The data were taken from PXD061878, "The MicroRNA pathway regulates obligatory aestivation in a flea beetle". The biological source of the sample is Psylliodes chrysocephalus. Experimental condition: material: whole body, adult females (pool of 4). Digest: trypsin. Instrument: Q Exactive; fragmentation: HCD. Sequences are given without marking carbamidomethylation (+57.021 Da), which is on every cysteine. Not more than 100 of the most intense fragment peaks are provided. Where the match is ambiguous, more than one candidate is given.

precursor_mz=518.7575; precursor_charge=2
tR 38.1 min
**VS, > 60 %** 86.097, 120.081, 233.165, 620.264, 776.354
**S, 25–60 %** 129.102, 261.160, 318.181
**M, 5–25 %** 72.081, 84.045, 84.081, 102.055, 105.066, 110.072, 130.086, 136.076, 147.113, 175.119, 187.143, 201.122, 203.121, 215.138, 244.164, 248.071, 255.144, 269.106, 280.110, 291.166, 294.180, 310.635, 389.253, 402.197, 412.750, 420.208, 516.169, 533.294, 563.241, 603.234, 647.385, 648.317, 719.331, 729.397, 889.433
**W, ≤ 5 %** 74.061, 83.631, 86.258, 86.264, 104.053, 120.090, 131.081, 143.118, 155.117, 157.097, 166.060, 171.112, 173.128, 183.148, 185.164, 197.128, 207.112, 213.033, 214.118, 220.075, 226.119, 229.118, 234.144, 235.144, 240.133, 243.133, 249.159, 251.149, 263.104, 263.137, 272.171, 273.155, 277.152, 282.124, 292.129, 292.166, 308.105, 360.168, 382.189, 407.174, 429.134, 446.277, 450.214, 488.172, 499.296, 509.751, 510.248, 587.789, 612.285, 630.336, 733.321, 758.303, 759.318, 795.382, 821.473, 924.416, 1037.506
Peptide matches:
* FLGVGPMCR	98%
Molecular formula: C45H73N13O11S2; Error: +1.0 ppm; Explained intensity: 64%; Bond coverage: 6 of 8; Source protein: Amidase domain-containing protein (PSYICH_LOCUS2241, A0A9P0CDJ4); Protein positions: 267-275; Species: Psylliodes chrysocephalus; Neutral mass: 1035.500 Da; Order not shown by the fragments: P6-C8
Peak annotations: {"y_1": 175.119, "y_4": 563.241, "y_4(2+)": 282.124, "y_5": 620.264, "y_5(2+)": 310.635, "y_6": 719.331, "y_6(2+)": 360.168, "y_7": 776.354, "y_8": 889.433, "b_2": 261.160, "b_3": 318.181, "y_5-NH3": 603.234, "y_7-NH3": 759.318, "a_2": 233.165, "parent-H2O(2+)": 509.751, "parent-NH3(2+)": 510.248, "int. GV-CO": 129.102, "int. LG-CO": 143.118, "int. GV": 157.097, "int. LG": 171.112, "int. GVG": 214.118, "immonium V": 72.081, "immonium L/I": 86.097, "immonium M": 104.053, "immonium F": 120.081}
Probably co-isolated: SCMHIEFDIEGSK (3+, m/z 518.23): y_1 147.113, y_2 234.144, b_2 248.071, y_3 291.166, y_4 420.208, b_4 516.169, y_5 533.294, y_6 648.317, y_7 795.382, y_9 1037.506